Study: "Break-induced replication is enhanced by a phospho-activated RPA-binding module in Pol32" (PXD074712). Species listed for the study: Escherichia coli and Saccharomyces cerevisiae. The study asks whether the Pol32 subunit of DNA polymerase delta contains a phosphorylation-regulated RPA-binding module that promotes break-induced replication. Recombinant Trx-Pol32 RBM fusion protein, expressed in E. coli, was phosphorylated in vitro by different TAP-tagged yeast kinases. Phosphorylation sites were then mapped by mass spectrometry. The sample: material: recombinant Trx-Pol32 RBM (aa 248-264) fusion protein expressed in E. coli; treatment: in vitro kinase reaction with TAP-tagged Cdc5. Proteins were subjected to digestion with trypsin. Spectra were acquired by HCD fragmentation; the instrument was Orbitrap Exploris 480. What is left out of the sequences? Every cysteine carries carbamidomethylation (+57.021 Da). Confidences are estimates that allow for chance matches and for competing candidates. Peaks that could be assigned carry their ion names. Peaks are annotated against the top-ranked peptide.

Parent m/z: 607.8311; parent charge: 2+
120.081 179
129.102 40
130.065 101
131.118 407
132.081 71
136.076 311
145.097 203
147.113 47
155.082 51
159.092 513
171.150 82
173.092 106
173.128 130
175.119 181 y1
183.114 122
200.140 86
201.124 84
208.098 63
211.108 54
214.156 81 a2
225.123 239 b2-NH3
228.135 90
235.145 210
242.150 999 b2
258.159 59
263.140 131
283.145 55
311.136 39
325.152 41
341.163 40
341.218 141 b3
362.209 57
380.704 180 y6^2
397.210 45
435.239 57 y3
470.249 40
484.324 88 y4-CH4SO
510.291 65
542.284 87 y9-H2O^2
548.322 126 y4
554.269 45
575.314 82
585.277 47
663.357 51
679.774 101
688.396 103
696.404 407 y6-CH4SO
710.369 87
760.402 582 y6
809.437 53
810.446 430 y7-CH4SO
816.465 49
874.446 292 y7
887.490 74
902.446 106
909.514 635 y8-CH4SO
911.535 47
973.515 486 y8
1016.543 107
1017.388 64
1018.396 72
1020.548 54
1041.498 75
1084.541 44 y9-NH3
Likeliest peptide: IQVNPDILM[+15.9949]R 0.99
Chemical formula: C52H91N15O16S; Matched intensity: 52%; Bonds covered: 6 of 9; Measured neutral mass: 1213.648 Da